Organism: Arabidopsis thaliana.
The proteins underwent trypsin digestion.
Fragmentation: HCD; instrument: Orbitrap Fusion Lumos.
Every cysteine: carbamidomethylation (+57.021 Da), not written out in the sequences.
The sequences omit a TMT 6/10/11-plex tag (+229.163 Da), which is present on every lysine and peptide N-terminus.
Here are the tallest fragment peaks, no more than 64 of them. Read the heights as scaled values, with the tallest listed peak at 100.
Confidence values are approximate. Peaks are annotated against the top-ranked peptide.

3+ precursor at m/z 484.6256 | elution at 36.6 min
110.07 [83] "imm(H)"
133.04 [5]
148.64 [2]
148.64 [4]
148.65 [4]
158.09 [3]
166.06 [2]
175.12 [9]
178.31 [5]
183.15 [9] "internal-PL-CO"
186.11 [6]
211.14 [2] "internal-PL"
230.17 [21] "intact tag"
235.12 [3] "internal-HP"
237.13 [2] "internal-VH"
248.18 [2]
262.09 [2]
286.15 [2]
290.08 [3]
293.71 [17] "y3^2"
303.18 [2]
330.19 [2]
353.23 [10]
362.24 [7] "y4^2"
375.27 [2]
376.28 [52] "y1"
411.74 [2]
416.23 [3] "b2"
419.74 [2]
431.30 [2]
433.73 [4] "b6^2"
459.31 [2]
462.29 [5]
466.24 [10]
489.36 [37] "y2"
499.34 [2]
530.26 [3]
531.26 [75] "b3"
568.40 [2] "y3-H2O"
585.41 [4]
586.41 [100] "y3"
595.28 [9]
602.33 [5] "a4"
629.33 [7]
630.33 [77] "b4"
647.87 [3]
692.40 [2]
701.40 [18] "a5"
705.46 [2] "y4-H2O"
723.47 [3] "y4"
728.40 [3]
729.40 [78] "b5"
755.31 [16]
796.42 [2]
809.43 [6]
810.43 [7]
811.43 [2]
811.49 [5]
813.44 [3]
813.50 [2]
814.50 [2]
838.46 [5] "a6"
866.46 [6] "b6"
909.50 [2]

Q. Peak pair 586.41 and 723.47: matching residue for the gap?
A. Spacing 137.06 -> histidine (H), residue mass 137.06.

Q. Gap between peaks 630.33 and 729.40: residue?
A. Between the peaks lies a gap of 99.07, matching valine (V), for which the residue mass is 99.07.

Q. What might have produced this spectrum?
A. GEDVVHPLK (99%)

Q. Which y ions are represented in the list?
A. y1, y2, y3 and y4.

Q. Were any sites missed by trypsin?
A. No site was missed.

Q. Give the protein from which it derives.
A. Chaperone protein dnaJ 3 (ATJ3, Q94AW8), residues 118 to 126 (not unique: other genes encoding it, 3).